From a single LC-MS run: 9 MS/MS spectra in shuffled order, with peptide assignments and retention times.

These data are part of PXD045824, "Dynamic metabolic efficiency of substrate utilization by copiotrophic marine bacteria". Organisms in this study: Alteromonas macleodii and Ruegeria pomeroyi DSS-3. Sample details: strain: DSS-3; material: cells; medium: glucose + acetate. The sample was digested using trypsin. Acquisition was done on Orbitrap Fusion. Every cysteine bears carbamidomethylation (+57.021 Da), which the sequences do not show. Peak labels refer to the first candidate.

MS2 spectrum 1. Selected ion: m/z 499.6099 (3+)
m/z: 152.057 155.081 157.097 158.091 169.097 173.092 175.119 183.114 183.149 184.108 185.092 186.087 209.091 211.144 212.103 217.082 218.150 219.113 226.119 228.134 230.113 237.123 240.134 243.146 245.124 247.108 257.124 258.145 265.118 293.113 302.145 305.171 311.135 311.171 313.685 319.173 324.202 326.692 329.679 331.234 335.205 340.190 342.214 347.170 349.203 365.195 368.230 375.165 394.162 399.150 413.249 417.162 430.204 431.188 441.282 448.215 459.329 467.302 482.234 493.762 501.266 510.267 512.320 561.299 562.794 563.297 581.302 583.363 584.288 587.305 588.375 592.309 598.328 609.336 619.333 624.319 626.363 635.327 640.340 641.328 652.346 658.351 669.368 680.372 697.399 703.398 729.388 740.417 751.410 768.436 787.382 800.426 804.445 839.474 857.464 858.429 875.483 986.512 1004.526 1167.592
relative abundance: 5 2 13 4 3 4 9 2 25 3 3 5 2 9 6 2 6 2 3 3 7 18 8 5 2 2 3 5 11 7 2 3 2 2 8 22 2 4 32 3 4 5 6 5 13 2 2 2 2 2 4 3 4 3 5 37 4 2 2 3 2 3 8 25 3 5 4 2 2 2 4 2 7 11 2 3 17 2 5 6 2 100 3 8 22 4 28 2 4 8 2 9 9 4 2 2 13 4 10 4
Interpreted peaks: y1 +R (175.119), y3 +GS (319.173), y4 +E (448.215), y5 +I (561.299), y6 +P (658.351), y6++ (329.679), y7 +A (729.388), y7++ (365.195), y8 +A (800.426), b2 +NK (243.146), b3 +V (342.214), b4 +V (441.282), b5 +A (512.320), b6 +N (626.363), b6++ (313.685), b7 +A (697.399), b7++ (349.203), b8 +A (768.436), b9 +A (839.474), y1-NH3 (158.091), y2-NH3 (245.124), y3-NH3 (302.145), y4-H2O (430.204), y4-NH3 (431.188), y6-H2O (640.340), y6-NH3 (641.328), y13-NH3++ (619.333), b2-NH3 (226.119), b3-H2O (324.202), b6-NH3 (609.336), b6-NH3++ (305.171), b7-NH3 (680.372), b8-NH3 (751.410), int AP (169.097), int PI-CO (183.149), int AN (186.087), int PI (211.144), int AAP (240.134), int ANA (257.124), int AAAP (311.171), int PIE (340.190)
Likeliest peptide: NKVVANAAAPIEGSR 0.99
Probably mixed in: VGATYEATDEKIAK/3 at m/z 499.26, with b2 (157.097), y2 (218.150), b3 (228.134), y3 (331.234), y4 (459.329), y5 (588.375), y6 (703.398), y7 (804.445), y8 (875.483), y9 (1004.526), y10 (1167.592)
Eluted at 45.4 min

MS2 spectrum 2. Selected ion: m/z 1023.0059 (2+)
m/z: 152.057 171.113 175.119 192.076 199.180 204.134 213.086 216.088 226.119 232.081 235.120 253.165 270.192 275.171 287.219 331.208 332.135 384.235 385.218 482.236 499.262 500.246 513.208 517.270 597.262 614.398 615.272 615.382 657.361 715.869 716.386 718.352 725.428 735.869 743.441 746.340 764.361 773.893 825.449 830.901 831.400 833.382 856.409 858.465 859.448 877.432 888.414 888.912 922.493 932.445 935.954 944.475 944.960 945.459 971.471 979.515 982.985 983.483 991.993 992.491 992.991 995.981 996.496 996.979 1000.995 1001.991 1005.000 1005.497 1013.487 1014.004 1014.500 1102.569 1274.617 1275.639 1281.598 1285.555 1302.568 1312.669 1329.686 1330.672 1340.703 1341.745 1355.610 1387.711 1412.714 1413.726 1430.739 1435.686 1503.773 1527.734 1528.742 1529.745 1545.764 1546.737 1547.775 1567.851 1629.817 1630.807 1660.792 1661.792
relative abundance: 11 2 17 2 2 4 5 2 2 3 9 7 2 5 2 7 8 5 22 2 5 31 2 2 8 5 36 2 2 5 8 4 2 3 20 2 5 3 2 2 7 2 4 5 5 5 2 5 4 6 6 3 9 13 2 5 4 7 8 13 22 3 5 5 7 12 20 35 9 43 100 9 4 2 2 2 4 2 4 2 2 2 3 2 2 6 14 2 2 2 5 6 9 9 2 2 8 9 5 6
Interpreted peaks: y1 +R (175.119), y6 (614.398), y7 +E (743.441), y8 +D (858.465), y12 (1329.686), y13 +T (1430.739), y13++ (715.869), y14 +D (1545.764), y15 +D (1660.792), y15++ (830.901), y16++ +D (888.414), b2 +LR (270.192), b3 +D (385.218), b4 +D (500.246), b5 +D (615.272), b11 (1302.568), b17++ (935.954), y7-H2O (725.428), y12-NH3 (1312.669), y13-H2O (1412.714), y13-NH3 (1413.726), y14-NH3 (1528.742), b2-NH3 (253.165), b4-H2O (482.236), b5-H2O (597.262), b11-NH3 (1285.555), precursor-H2O++ (1014.004), precursor-NH3++ (1014.500), y14-NH3 iso1 (1529.745), y15 iso1 (1661.792)
Likeliest peptide: LRDDDTPMSRDELAAALR 0.99
Eluted at 78.6 min

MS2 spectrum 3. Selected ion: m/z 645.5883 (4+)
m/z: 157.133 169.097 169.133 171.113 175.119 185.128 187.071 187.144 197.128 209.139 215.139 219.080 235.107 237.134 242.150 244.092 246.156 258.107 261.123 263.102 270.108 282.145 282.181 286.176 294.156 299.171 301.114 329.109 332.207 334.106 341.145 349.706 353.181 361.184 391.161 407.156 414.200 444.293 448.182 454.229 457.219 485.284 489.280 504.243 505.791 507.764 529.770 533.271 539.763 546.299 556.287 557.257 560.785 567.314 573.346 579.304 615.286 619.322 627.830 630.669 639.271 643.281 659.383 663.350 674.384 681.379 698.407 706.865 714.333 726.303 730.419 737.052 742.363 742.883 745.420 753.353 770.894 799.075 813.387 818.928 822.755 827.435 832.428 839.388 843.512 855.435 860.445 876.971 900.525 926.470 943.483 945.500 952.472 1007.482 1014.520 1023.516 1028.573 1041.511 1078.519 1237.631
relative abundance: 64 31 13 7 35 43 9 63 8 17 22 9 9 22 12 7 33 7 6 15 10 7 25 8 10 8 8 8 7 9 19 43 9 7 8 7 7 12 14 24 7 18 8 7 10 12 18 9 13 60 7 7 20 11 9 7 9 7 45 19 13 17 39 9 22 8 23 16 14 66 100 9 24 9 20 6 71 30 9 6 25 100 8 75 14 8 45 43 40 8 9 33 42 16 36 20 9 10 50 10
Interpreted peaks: y1 +R (175.119), y4 +PVN (485.284), y6 +GR (698.407), y6++ (349.706), y10++ (529.770), y11++ +V (579.304), y14++ +SAP (706.865), y16++ +GA (770.894), y17++ +L (827.435), y18++ +V (876.971), y19++ +H (945.500), y19+++ (630.669), y22+++ +YGV (737.052), y24+++ +GE (799.075), y25+++ +A (822.755), b2 +LA (185.128), b3 +G (242.150), b9 (926.470), b13++ (627.830), b14++ +A (663.350), y6-NH3 (681.379), y10-NH3 (1041.511), y12-NH3 (1237.631), y12-NH3++ (619.322), y17-NH3++ (818.928), b4-H2O (353.181), a2 (157.133), precursor+++ (860.445), int AGE (258.107), int GVH (294.156), int GEYG (407.156), int YGVH (457.219), int PVSTGD (557.257)
Likeliest peptide: LAGEYGVHVLGASAPVSTGDGRPVNR 0.99
Eluted at 72.8 min

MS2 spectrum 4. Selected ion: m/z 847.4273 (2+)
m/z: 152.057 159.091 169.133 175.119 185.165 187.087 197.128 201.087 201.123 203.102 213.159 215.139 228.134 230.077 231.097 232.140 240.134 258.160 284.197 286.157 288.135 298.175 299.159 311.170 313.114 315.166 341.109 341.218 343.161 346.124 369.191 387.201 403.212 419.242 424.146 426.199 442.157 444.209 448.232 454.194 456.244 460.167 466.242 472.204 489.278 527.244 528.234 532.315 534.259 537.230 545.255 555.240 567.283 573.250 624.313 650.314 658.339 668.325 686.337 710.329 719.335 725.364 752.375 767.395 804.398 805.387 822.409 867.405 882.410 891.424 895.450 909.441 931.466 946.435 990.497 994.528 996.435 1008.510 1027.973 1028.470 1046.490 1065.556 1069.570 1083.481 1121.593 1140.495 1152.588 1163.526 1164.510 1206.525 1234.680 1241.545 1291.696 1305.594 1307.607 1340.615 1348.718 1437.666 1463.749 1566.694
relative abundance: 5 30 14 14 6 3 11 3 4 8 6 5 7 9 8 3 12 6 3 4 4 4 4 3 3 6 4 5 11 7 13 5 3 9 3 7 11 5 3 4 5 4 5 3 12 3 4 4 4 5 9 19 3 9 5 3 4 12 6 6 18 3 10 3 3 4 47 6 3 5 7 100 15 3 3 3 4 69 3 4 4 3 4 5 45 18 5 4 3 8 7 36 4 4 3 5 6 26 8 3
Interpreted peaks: y1 +R (175.119), y2 +G (232.140), y4 +SF (466.242), y5 +T (567.283), y6 +G (624.313), y7 +T (725.364), y8 +P (822.409), y9 +S (909.441), y10 +V (1008.510), y11 +L (1121.593), y12 +L (1234.680), y13 +G (1291.696), y14 +G (1348.718), y15 +D (1463.749), b2 +TE (231.097), b3 +D (346.124), b5 +GG (460.167), b6 +L (573.250), b7 +L (686.337), y4-H2O (448.232), y8-H2O (804.398), y8-NH3 (805.387), y9-H2O (891.424), y10-H2O (990.497), b5-H2O (442.157), b6-H2O (555.240), b7-H2O (668.325), b8-H2O (767.395), a2 (203.102), a6 (545.255), a7 (658.339), int LV-CO (185.165), int LV (213.159), int GGL (228.134), int DGG (230.077), int GLL (284.197), int GGLL (341.218), int DGGL (343.161), int PTGTS (444.209)
Likeliest peptide: TEDGGLLVSPTGTSFGR 0.90
Eluted at 88.3 min

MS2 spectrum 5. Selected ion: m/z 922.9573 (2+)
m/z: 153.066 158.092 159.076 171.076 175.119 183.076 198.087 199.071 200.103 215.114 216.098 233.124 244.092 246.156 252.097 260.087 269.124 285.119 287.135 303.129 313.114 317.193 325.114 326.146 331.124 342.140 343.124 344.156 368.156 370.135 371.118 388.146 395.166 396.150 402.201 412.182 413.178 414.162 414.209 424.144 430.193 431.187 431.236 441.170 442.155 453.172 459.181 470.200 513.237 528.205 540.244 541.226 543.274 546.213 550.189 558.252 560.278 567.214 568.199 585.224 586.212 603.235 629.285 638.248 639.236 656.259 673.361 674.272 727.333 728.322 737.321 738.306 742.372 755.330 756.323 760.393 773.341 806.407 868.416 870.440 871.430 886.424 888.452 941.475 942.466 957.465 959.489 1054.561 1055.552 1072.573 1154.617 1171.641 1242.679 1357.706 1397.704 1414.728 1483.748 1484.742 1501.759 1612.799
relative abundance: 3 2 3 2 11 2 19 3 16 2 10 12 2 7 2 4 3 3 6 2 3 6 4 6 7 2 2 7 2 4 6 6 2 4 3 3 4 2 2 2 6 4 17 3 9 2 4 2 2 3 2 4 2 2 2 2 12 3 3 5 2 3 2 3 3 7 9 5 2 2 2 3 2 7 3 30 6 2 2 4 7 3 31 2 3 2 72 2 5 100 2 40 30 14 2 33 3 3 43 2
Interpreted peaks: y1 +R (175.119), y2 +A (246.156), y3 +A (317.193), y4 +N (431.236), y5 +E (560.278), y6 +L (673.361), y7 +S (760.393), y8 +Q (888.452), y9 +A (959.489), y10 +L (1072.573), y11 +V (1171.641), y12 +A (1242.679), y13 +D (1357.706), y14 +G (1414.728), y15 +S (1501.759), b3 +GSA (216.098), b4 +Q (344.156), b5 +S (431.187), b7 +GD (603.235), b8 +A (674.272), b9 +V (773.341), b10 +L (886.424), b11 +A (957.465), y1-NH3 (158.092), y4-NH3 (414.209), y8-H2O (870.440), y8-NH3 (871.430), y9-H2O (941.475), y9-NH3 (942.466), y10-H2O (1054.561), y10-NH3 (1055.552), y11-NH3 (1154.617), y14-NH3 (1397.704), y15-H2O (1483.748), y15-NH3 (1484.742), y16-NH3 (1612.799), y16-H2O++ (806.407), b3-H2O (198.087), b4-H2O (326.146), b5-H2O (413.178), b5-NH3 (414.162), b6-H2O (470.200), b7-H2O (585.224), b7-NH3 (586.212), b8-H2O (656.259), b9-H2O (755.330), b10-H2O (868.416), int SA (159.076), int AQ (200.103), int EN (244.092), int SGD (260.087), int SAQ-H2O (269.124), int SAQ (287.135), int SGDA (331.124), int QSGD (388.146)
Likeliest peptide: GSAQSGDAVLAQSLENAAR 0.99
Eluted at 89.9 min

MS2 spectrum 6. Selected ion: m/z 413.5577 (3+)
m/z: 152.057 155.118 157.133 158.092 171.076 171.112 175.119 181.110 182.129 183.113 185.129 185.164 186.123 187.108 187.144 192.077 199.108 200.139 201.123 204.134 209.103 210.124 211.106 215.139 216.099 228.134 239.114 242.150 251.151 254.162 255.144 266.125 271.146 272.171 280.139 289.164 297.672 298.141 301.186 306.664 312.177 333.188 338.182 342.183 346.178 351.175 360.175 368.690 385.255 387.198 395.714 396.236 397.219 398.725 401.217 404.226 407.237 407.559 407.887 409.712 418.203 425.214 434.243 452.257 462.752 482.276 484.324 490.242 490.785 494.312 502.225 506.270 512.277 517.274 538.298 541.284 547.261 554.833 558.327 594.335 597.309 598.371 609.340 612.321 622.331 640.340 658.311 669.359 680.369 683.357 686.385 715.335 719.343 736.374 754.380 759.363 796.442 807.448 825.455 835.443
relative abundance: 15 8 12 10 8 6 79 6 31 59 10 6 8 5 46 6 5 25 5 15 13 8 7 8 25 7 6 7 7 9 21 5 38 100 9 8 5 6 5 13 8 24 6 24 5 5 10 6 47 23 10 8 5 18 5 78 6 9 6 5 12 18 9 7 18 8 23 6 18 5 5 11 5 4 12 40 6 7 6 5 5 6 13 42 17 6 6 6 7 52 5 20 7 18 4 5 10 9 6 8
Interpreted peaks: y1 +R (175.119), y3 +GT (333.188), y4 +A (404.226), y5 +H (541.284), y5++ (271.146), y6 +A (612.321), y6++ (306.664), y7 +A (683.357), y7++ (342.183), y8 +L (796.442), y8++ (398.725), y9++ +A (434.243), y10++ +G (462.752), y11++ +S (506.270), b2 +QV (228.134), b9 (835.443), y1-NH3 (158.092), y4-NH3 (387.198), b2-H2O (210.124), b2-NH3 (211.106), b3-NH3 (298.141), b5-H2O (425.214), b6-H2O (538.298), b7-H2O (609.340), b8-H2O (680.369), b9-NH3++ (409.712), a2 (200.139), a9 (807.448), int AL-CO (157.133), int AH-CO (181.110), int AL (185.129), int VS (187.108), int AH (209.103), int SGA (216.099), int GAL (242.150), int HAG (266.125), int AAH (280.139), int AAHA (351.175)
Likeliest peptide: QVSGALAAHAGTR 0.99
Probably mixed in: EKRPENVIPR/3 at m/z 413.24, with y2 (272.171), y3 (385.255), y4 (484.324), y5 (598.371), b5 (640.340), b6 (754.380)
Eluted at 37.7 min

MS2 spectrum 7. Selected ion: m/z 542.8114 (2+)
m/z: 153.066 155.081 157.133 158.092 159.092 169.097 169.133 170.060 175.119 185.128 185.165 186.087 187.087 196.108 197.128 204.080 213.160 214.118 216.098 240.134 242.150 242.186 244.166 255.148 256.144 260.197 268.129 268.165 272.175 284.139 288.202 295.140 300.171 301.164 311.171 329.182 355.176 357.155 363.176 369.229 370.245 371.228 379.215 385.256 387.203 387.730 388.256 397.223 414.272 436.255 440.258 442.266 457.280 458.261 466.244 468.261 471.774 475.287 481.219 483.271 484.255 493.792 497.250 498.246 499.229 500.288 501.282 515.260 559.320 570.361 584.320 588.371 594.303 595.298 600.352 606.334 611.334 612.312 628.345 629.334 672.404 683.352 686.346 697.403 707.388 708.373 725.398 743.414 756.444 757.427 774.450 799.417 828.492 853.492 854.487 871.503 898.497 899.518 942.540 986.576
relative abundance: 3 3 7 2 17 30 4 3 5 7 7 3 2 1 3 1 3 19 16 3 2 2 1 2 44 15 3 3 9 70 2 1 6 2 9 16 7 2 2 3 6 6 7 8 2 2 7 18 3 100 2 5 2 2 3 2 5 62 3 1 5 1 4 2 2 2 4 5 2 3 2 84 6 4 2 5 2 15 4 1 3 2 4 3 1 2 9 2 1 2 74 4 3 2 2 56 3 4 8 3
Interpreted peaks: y2 +IK (260.197), y3 +Q (388.256), y4 +S (475.287), y5 +I (588.371), y6 +W (774.450), y6++ (387.730), y7 +P (871.503), y7++ (436.255), y8 +A (942.540), y8++ (471.774), b3 +AAA (214.118), b4 +P (311.171), b5 +W (497.250), y2-H2O (242.186), y3-H2O (370.245), y3-NH3 (371.228), y4-H2O (457.280), y4-NH3 (458.261), y5-H2O (570.361), y6-H2O (756.444), y6-NH3 (757.427), y6-NH3++ (379.215), y7-H2O (853.492), b3-H2O (196.108), int AP (169.097), int SQ (216.098), int AAP (240.134), int QI (242.150), int PW-CO (256.144), int WI-CO (272.175), int PW (284.139), int WI (300.171), int ISQ (329.182), int APW (355.176), int WIS (387.203), int PWI (397.223), int ISQI (442.266), int APWI (468.261), int PWIS (484.255), int WISQ (515.260), int PWISQ (612.312), int PWISQI (725.398), imm W (159.092)
Likeliest peptide: AAAPWISQIK 0.99
Eluted at 83.8 min

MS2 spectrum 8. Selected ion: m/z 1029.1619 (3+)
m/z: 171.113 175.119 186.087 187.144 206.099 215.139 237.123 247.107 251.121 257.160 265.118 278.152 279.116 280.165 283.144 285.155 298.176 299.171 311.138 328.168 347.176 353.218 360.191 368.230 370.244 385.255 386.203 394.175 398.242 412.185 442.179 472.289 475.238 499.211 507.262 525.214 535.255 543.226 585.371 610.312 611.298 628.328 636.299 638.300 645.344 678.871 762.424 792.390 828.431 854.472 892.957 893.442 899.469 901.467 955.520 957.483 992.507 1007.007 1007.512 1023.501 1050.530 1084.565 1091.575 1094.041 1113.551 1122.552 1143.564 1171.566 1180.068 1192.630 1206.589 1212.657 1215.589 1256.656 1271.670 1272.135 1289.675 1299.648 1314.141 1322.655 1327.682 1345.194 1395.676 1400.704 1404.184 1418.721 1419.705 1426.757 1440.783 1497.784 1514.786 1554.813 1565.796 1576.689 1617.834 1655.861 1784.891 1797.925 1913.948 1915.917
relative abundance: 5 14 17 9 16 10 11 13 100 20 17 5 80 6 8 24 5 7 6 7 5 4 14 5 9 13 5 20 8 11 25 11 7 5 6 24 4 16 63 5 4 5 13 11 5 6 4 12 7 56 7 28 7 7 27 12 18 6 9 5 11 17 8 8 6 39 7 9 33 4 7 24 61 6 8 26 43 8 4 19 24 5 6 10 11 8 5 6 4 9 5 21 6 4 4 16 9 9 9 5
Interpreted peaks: y1 +R (175.119), y3 +PI (385.255), y4 +S (472.289), y5 +L (585.371), y8 +PGD (854.472), y9 +T (955.520), y10 +E (1084.565), y11 +K (1212.657), y12 +D (1327.682), y13 +L (1440.783), y14 +G (1497.784), y15 +G (1554.813), y16 +T (1655.861), y16++ (828.431), y17 +E (1784.891), y17++ (892.957), y18 +E (1913.948), y18++ (957.483), y19++ +V (1007.007), y20++ +S (1050.530), y21++ +S (1094.041), y22++ +G (1122.552), y23++ +D (1180.068), y24++ +A (1215.589), y25++ +L (1272.135), y26++ +T (1322.655), y27++ +Y (1404.184), b2 +MF (279.116), b3 +Y (442.179), b4 +T (543.226), y3-NH3 (368.230), y22-H2O++ (1113.551), y23-NH3++ (1171.566), y24-H2O++ (1206.589), y26-NH3++ (1314.141), y27-NH3++ (1395.676), b4-H2O (525.214), b5-H2O (638.300), a2 (251.121), int GL (171.113), int TL-CO (187.144), int TL (215.139), int YT-CO (237.123), int YT-H2O (247.107), int YT (265.118), int LSP-H2O (280.165), int FY-CO (283.144), int LSP (298.176), int FY (311.138), int FYT-H2O (394.175), int FYT (412.185), y19++ iso1 (1007.512)
Likeliest peptide: MFYTLADGSSVEETGGLDKETPGDLSPIR 0.99
Probably mixed in: GGAVLTGGKPHALGGTFFEPTVVTGVTQEMK/3 at m/z 1029.54, with b3 (186.087), y2 (278.152), b4 (285.155), b5 (398.242), y4 (535.255), y5 (636.299), y7 (792.390), y8 (893.442), y9 (992.507), y10 (1091.575), y11 (1192.630), y12 (1289.675), y13 (1418.721), y14 (1565.796), b19 (1797.925)
Eluted at 105.4 min

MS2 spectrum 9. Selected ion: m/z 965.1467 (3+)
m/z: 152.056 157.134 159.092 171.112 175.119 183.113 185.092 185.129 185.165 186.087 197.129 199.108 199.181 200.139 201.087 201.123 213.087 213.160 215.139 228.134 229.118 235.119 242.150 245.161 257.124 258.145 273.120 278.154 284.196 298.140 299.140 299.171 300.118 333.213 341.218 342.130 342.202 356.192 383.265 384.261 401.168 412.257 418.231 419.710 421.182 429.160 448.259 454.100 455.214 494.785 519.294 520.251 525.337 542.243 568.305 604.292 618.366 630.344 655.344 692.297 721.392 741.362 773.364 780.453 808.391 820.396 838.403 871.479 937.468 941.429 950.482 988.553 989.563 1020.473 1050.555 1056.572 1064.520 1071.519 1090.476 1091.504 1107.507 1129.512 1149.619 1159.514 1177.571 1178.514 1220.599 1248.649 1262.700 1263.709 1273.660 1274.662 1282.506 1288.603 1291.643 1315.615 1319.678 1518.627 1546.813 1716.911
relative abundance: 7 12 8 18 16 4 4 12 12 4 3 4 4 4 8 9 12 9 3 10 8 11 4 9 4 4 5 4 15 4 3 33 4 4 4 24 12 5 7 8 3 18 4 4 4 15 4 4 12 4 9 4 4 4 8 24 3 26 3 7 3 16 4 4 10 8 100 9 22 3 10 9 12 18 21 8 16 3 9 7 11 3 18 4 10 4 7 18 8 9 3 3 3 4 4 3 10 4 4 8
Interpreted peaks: y4 (418.231), y6 +GE (604.292), y7 +H (741.362), y8 +P (838.403), y8++ (419.710), y9 +V (937.468), y10 +L (1050.555), y11 +V (1149.619), y12 +L (1262.700), y16 (1716.911), b2 +VA (171.112), b3 +G (228.134), b4 +Q (356.192), b8 (773.364), b10 +WM (1090.476), b14 (1518.627), y8-H2O (820.396), b9-H2O (941.429), b11-H2O (1159.514), a3 (200.139), int AGQ (257.124), int SGL (258.145), int GQS (273.120), int SPD (300.118), int PDE (342.130), int EVGD (401.168), int PHGE (421.182), int SPDE (429.160), int PDEL (455.214), int PHGEV (520.251), imm W (159.092), y12 iso1 (1263.709)
Likeliest peptide: VAGQSGLCWMSPDELLVLVPHGEVGDK 0.99
Eluted at 136.4 min